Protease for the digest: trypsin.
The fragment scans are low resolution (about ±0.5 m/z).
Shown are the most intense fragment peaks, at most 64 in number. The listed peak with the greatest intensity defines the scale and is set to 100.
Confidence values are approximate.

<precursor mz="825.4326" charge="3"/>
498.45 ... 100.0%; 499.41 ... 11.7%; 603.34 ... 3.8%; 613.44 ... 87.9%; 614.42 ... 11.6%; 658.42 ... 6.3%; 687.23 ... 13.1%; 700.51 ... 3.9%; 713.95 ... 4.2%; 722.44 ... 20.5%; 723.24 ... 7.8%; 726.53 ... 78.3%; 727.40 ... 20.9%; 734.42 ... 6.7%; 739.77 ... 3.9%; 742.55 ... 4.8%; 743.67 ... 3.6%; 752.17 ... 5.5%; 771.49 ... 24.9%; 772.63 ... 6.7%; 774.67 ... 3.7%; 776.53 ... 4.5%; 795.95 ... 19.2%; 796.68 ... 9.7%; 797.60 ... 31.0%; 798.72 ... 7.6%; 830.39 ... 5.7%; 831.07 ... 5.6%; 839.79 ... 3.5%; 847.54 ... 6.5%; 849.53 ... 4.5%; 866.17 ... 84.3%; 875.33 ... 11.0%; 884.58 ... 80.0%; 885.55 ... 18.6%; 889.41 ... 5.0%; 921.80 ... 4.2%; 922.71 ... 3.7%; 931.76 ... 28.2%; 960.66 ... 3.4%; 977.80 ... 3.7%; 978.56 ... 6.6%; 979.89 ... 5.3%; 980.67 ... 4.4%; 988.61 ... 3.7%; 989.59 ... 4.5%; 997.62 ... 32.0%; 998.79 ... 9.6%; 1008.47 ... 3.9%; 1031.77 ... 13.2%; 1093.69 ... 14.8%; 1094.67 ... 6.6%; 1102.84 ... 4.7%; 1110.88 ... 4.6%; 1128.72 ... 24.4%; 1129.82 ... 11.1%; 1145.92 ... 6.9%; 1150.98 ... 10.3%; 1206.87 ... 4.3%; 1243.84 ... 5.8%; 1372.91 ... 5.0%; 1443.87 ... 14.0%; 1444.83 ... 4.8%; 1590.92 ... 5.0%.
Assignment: ALAADTDIILMDEAFSALDPLIR - high, 99%
Mods: none; Elemental formula: C110H180N26O36S; Mass error: -0.6 ppm; Explained intensity: 80%; Backbone bonds with an ion: 13 of 22; Measured neutral mass: 2473.276 Da
Peaks accounted for:
| m/z | ion |
|---|---|
| 498.45 | y4 |
| 613.44 | y5 |
| 866.17 | b17-H2O^2 |
| 884.58 | y8 or b9 |
| 726.53 | y6 |
| 997.62 | b10 |
| 797.60 | y7 |
| 931.76 | b18^2 |
| 771.49 | b8 |
| 1128.72 | b11 |
| 727.40 | y6+i |
| 722.44 | b14^2 |
| 795.95 | b15^2 or y14^2 |
| 1443.87 | b14 |
| 1031.77 | y9 |
| 687.23 | b13^2 |
| 499.41 | y4+i |
| 614.42 | y5+i |
| 1129.82 | b11+i |
| 875.33 | b17^2 |
| 1150.98 | b22^2 |
| 998.79 | b10+i |
| 798.72 | y7+i |
| 1145.92 | y21^2 |
| 772.63 | b8+i |
| 658.42 | b7 |
| 1243.84 | b12 |
| 1444.83 | b14+i |
| 1102.84 | y10 |